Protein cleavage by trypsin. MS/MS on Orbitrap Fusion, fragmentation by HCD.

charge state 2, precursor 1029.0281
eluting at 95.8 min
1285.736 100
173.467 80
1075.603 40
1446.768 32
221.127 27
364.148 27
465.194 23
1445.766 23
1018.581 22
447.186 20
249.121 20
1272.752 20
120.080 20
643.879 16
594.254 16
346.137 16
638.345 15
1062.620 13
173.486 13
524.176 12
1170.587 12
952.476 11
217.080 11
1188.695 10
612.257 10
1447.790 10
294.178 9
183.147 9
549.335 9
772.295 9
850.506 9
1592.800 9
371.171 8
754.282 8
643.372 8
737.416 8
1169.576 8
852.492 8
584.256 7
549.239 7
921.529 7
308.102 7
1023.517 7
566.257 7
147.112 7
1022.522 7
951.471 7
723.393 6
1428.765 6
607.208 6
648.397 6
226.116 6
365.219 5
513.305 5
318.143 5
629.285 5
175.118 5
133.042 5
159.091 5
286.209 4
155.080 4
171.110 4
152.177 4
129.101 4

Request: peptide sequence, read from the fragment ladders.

The precursor appears at m/z 1029.0281 with charge 2+; its neutral mass is 2056.042 Da.

y ladder, starting at 19.018 for water plus a proton, read from the C-terminus:
y1 147.112: +128.094 = K
y2 294.178: +147.066 = F
y3 365.219: +71.041 = A
y 638.345: +273.126 = a gap consistent with C(+57.02) + L/I, or S + W
y 737.416: +99.071 = V
y 850.506: +113.090 = L/I
y 921.529: +71.023 = A
y 1018.581: +97.052 = P
y 1075.603: +57.022 = G
y 1188.695: +113.092 = L/I
y 1285.736: +97.041 = P
y 1445.766: +160.030 = C(+57.02)
Gap from the last y ion to MH+: 611.28 = a gap, not read here

b ladder as read from the N-terminus, with a proton (1.007) as the base:
b2 249.121: +248.114 = a gap consistent with F + T
b3 364.148: +115.027 = D
b4 465.194: +101.046 = T
b5 612.257: +147.063 = F
b6 772.295: +160.038 = C(+57.02)

Putting the steps together: {248.114}DTFC(+57.02)PLGPALV{273.126}AFK. This is not a full sequence. Leu and Ile weigh the same, so both are written L.

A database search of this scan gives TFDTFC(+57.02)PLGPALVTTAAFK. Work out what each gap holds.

TF accounts for the 248.114 gap (calc. 248.116).
TTA accounts for the 273.126 gap (calc. 273.132).
Total: 2056.034 Da calculated, 2056.042 Da from the precursor.

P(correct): 0.99
Fragment assignments: imm(F) = 120.080; y1-H2O = 129.101; imm(C(cam)) = 133.042; y1 = 147.112; GP internal = 155.080; LG internal = 171.110; DT internal = 217.080; a2 = 221.127; GPA internal = 226.116; b2 = 249.121; y2 = 294.178; FC(+57.02) internal = 308.102; b3-H2O = 346.137; b3 = 364.148; y3 = 365.219; C(+57.02)PL internal = 371.171; b4-H2O = 447.186; b4 = 465.194; DTFC(+57.02) internal = 524.176; PLGPAL internal = 549.335; b5-H2O = 594.254; b5 = 612.257; y6 = 638.345; y13^2+ = 643.372; y14^2+ = 723.393; y7 = 737.416; b6-H2O = 754.282; b6 = 772.295; y8 = 850.506; y9 = 921.529; y10 = 1018.581; y11 = 1075.603; y12 = 1188.695; y13 = 1285.736; y14-NH3 = 1428.765; y14 = 1445.766; y14 isotope = 1446.768